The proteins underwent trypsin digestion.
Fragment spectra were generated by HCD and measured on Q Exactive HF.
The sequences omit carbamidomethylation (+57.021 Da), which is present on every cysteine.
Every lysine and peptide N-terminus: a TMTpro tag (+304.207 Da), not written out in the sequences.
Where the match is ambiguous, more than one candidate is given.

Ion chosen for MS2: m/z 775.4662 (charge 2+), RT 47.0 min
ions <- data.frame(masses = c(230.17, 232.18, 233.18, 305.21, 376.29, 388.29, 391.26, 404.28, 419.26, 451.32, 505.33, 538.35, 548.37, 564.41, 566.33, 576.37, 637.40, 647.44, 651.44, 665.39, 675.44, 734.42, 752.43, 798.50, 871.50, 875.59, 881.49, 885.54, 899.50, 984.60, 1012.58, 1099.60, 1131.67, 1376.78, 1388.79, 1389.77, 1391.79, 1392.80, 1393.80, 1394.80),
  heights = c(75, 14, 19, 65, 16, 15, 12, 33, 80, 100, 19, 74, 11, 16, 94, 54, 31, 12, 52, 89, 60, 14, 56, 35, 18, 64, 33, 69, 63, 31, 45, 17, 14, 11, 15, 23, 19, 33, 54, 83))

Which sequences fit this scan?
NFVSFISK [99%]

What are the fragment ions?
451.32,y1
538.35,y2
651.44,y3
798.50,y4
885.54,y5
984.60,y6
1131.67,y7
419.26,b1
566.33,b2
665.39,b3
752.43,b4
899.50,b5
1012.58,b6
1099.60,b7
734.42,b4-H2O
881.49,b5-H2O
391.26,a1
637.40,a3
871.50,a5
305.21,intact tag

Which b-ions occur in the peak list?
b1, b2, b3, b4, b5, b6 and b7.